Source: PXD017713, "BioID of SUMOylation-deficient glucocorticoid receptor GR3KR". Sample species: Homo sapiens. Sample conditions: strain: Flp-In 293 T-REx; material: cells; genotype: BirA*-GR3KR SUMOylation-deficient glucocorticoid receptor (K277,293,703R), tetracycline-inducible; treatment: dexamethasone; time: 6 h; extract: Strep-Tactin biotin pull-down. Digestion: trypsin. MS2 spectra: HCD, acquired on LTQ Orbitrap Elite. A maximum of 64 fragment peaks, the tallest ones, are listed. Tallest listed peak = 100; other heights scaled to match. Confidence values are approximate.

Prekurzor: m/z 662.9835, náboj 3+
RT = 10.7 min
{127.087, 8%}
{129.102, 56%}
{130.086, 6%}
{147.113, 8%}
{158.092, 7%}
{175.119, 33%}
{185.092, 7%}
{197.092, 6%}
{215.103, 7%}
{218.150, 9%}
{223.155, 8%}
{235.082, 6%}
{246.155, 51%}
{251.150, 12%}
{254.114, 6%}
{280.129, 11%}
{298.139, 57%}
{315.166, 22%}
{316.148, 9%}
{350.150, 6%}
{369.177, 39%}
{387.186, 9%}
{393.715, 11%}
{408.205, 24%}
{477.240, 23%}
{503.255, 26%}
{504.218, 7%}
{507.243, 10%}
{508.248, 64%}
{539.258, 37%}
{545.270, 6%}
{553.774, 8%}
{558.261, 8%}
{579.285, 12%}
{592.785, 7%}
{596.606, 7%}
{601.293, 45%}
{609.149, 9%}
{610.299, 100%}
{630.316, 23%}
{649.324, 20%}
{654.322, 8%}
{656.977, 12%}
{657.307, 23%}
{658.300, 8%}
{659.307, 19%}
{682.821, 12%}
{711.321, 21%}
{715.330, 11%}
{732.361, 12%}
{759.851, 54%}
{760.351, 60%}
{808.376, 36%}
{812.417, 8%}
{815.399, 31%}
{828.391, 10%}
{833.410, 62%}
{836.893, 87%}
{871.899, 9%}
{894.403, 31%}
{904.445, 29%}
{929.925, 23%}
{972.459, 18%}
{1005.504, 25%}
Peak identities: y1 175.12, y2 246.16, y6 630.32, y7 2+ 393.72, y10 2+ 508.25, y13 2+ 682.82, y14 2+ 711.32, y15 2+ 759.85, y16 2+ 808.38, y17 2+ 836.89, y17 3+ 558.26, y18 2+ 894.40, y18 3+ 596.61, y19 2+ 929.93, b3 315.17, b10 972.46, y1-NH3 158.09, y17-NH3 2+ 828.39, b3-NH3 298.14, p-H2O 3+ 656.98, p-NH3 3+ 657.31, internal PS 185.09, internal PGPHD 504.22, y15 2+ isotope 760.35
Hits: {"KADGPPGPHDGGDRPSAEAR": 0.99}
Elemental formula: C81H127N29O30
Share of listed intensity explained: 48%
Bonds covered: 12 of 19
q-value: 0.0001
Protein match: TBC1 domain family member 10B (TBC1D10B, Q4KMP7)
Position in protein: 784-803
Organism: Homo sapiens
Observed mass: 1985.929 Da